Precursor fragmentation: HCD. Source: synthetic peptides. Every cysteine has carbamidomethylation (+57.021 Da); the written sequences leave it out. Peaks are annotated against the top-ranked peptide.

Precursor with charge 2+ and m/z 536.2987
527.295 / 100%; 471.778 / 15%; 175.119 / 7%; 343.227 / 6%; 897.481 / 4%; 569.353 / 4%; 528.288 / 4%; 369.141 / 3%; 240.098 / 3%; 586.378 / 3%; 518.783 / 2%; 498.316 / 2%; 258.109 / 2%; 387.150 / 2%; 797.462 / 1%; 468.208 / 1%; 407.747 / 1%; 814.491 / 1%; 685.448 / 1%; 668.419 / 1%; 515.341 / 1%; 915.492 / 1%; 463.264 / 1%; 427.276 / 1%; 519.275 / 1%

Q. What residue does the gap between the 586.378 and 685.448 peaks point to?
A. The two peaks differ by 99.070; this matches valine (V), residue mass 99.068.

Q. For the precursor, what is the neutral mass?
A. Result 1070.583 Da; calc: (m/z − 1.00728) × 2.

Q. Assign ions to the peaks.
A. 175.119 (y1), 515.341 (y4), 586.378 (y5), 685.448 (y6), 343.227 (y6++), 814.491 (y7), 407.747 (y7++), 471.778 (y8++), 258.109 (b2), 387.150 (b3), 897.481 (b8), 427.276 (y3-NH3), 498.316 (y4-NH3), 569.353 (y5-NH3), 668.419 (y6-NH3), 797.462 (y7-NH3), 463.264 (y8-NH3++), 240.098 (b2-H2O), 369.141 (b3-H2O), 468.208 (b4-H2O), 527.295 (p-H2O++)

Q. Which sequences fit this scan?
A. EQEVAALRR (confidence 99%)

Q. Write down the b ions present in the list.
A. b2, b3 and b8.

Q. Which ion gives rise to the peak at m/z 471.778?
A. The ion y8++ accounts for m/z 471.778: the last 8 residues (QEVAALRR), charge 2+.